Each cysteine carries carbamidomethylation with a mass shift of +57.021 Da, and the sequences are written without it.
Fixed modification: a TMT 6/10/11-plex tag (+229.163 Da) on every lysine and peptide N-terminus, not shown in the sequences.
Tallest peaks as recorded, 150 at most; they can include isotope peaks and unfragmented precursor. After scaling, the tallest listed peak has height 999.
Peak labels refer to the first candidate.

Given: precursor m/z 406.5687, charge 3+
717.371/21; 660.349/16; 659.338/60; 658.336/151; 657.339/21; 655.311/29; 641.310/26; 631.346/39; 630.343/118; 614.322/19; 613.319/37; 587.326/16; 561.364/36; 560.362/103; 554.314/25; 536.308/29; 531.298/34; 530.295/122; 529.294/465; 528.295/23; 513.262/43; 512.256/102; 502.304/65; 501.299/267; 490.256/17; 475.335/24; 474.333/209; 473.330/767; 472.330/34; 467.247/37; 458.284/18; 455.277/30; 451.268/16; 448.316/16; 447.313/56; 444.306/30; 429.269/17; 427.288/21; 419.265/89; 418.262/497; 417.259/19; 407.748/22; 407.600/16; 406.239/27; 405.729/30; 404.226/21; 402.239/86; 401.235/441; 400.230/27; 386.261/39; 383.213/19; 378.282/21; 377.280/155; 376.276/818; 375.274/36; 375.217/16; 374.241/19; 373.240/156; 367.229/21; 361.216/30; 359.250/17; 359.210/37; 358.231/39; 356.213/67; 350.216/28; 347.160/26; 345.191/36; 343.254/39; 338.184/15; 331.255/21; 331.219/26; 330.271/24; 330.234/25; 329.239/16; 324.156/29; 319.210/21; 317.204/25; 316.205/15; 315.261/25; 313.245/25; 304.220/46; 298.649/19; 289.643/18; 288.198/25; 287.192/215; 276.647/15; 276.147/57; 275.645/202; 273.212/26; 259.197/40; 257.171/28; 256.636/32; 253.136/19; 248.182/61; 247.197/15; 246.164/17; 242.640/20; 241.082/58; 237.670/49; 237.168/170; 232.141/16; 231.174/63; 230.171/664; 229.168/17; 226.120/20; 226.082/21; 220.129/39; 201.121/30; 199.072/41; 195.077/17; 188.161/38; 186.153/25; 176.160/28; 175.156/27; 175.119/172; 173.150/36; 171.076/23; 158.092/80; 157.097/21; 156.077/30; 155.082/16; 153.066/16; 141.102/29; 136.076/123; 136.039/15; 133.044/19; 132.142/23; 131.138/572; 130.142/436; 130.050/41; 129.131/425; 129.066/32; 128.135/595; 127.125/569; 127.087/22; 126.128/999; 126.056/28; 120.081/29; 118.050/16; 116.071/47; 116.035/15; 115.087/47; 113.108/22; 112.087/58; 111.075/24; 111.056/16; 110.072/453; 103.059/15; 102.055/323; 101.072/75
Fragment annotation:
- y1, 376.276
- y2, 473.330
- y2^2, 237.168
- y3, 560.362
- b1, 287.192
- b2, 401.235
- b3, 529.294
- b4, 658.336
- y1-NH3, 359.250
- y5-H2O^2, 400.230
- b4-NH3, 641.310
- a1, 259.197
- a2, 373.240
- a3, 501.299
- a4, 630.343
- Imm-Q, 101.072
- Imm-E, 102.055
- cleaved tag, 230.171
- reporter, 126.128
- reporter, 127.125
- reporter, 128.135
- reporter, 129.131
- reporter, 130.142
- reporter, 131.138
- Imm-E 13C, 103.059
- reporter 13C, 132.142
- cleaved tag 13C, 231.174
- y2^2 13C, 237.670
- b1 13C, 288.198
- a2 13C, 374.241
- y1 13C, 377.280
- y1 13C2, 378.282
- b2 13C, 402.239
- y2 13C, 474.333
- y2 13C2, 475.335
- a3 13C, 502.304
- b3 13C, 530.295
- b3 13C2, 531.298
- y3 13C, 561.364
- a4 13C, 631.346
- b4 13C, 659.338
Sequence: GNQESPK
Posterior probability: 99%
Alternative assignments: none in contention
Mods: only the fixed ones | Calculated monoisotopic mass: 1216.6817 Da | Error: +2.1 ppm | Intensity explained: 68% | Bond coverage: 6 of 6 | From protein: Fibronectin (FN1, P02751) | Protein positions: 1071-1077 | Order taken from the database: none

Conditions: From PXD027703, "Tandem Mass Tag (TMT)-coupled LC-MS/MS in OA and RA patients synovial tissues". This sample is of Homo sapiens origin. Quantitative proteomics comparing synovial tissue from rheumatoid arthritis and osteoarthritis patients undergoing joint replacement. Patient samples were pooled into three groups per disease, TMT-labelled, combined into one multiplex and fractionated by high pH reversed phase; each run is one fraction of the mixed sample. Recorded for this sample: run type: fraction series; material: synovial tissue; mixed groups: rheumatoid arthritis pools and osteoarthritis pools; extract: high pH reversed-phase peptide fraction. The digesting enzyme was trypsin. Tandem mass spectra were obtained on Q Exactive by means of HCD fragmentation.